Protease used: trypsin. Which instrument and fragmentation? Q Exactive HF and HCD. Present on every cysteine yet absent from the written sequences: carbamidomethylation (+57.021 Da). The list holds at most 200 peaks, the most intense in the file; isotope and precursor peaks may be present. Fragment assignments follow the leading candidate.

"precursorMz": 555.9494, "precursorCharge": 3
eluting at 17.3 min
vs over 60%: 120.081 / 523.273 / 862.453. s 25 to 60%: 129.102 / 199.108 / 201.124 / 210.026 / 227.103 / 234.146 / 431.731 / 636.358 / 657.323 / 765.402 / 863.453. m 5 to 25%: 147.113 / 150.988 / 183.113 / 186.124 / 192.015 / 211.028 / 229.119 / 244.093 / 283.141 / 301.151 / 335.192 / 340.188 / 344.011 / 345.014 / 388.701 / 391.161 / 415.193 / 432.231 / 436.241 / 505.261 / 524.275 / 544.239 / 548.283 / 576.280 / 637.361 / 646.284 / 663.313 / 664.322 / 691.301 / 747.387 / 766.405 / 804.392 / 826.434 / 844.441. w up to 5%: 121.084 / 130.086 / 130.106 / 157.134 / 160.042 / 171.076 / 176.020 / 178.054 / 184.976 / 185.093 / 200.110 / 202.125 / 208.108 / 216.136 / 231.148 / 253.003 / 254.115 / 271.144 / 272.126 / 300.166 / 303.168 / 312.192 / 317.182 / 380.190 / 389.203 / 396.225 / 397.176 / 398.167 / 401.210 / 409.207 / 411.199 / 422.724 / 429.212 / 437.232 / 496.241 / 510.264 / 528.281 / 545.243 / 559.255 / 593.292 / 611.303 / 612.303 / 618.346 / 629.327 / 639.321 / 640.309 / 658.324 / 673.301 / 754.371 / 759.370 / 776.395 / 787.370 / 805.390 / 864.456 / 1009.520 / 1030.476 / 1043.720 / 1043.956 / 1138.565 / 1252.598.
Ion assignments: [(120.081, "Imm-F"), (862.453, "y8"), (523.273, "y5"), (129.102, "y1-H2O"), (636.358, "y6"), (227.103, "int(PE)"), (199.108, "b4-NH3²⁺"), (765.402, "y7"), (201.124, "a2"), (234.146, "y2"), (863.453, "y8 13C"), (657.323, "b6"), (431.731, "y8²⁺"), (335.192, "y3"), (436.241, "y4"), (804.392, "b7"), (229.119, "b2"), (244.093, "int(NE)"), (391.161, "int(NEF)"), (186.124, "int(GK)"), (147.113, "y1"), (340.188, "int(PEI)"), (524.275, "y5 13C"), (637.361, "y6 13C"), (747.387, "y7-H2O"), (505.261, "y9²⁺"), (766.405, "y7 13C"), (415.193, "int(DGKN)"), (432.231, "y8²⁺ 13C"), (301.151, "int(DGK)"), (844.441, "y8-H2O"), (1009.520, "y9"), (216.136, "y2-H2O"), (528.281, "b5"), (121.084, "Imm-F 13C"), (658.324, "b6 13C"), (510.264, "b5-H2O"), (1138.565, "y10"), (864.456, "y8 13C2"), (429.212, "int(GKNE)"), (300.166, "int(GKN)"), (618.346, "y6-H2O"), (396.225, "b4-H2O"), (422.724, "y8-H2O²⁺"), (130.086, "y1-NH3"), (787.370, "b7-NH3"), (805.390, "b7 13C"), (1252.598, "y11"), (776.395, "a7"), (629.327, "a6"), (317.182, "y3-H2O"), (202.125, "a2 13C"), (130.106, "y1-H2O 13C")]
Best candidate: LDGKNEFPEISTTSK
ID confidence: very strong
Modified residues: none
Theoretical neutral mass: 1664.8257 Da
Error: +0.4 ppm
Intensity explained: 73%
Bonds covered: 12 of 14
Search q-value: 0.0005
Observed mass: 1664.826 Da
Stretches of unproven order: L1-D2, G3-K4